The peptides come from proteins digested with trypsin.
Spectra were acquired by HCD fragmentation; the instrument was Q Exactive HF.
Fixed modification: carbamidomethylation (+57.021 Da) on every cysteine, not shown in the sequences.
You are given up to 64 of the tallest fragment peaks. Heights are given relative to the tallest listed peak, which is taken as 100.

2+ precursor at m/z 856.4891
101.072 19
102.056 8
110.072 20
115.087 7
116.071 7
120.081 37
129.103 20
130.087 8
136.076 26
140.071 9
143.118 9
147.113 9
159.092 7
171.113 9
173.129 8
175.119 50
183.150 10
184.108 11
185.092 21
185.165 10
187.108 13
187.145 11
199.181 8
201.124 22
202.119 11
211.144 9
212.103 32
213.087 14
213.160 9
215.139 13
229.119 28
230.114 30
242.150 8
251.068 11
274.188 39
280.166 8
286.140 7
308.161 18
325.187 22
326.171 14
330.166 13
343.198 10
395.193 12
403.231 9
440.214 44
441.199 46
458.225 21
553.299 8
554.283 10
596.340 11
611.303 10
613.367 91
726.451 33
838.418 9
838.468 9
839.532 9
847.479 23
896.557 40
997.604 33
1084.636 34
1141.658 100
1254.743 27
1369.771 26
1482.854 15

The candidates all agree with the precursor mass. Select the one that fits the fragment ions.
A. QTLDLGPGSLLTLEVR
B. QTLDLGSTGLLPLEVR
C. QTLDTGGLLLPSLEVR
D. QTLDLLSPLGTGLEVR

Option B, QTLDLGSTGLLPLEVR. A count of matched b and y ions gives 11 for A, 16 for B, 9 for C and 10 for D.

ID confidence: confident, 99%
Marked peaks:
101.07 → a1+
102.06 → immonium E
143.12 → int. LG-CO
171.11 → int. LG
175.12 → y1+
183.15 → int. LP-CO
187.15 → int. TL-CO
201.12 → int. LD-CO
202.12 → a2+
211.14 → int. LP
212.10 → b2-H2O+
213.09 → b2-NH3+
215.14 → int. TL
229.12 → int. LD
230.11 → b2+
274.19 → y2+
286.14 → int. DLG
325.19 → b3-H2O+
326.17 → b3-NH3+
330.17 → int. TLD
343.20 → b3+
403.23 → y3+
440.21 → b4-H2O+
441.20 → b4-NH3+
458.23 → b4+
553.30 → b5-H2O+
554.28 → b5-NH3+
596.34 → y5-NH3+
611.30 → b6-NH3+
613.37 → y5+
726.45 → y6+
839.53 → y7+
847.48 → prec-H2O++
896.56 → y8+
997.60 → y9+
1084.64 → y10+
1141.66 → y11+
1254.74 → y12+
1369.77 → y13+
1482.85 → y14+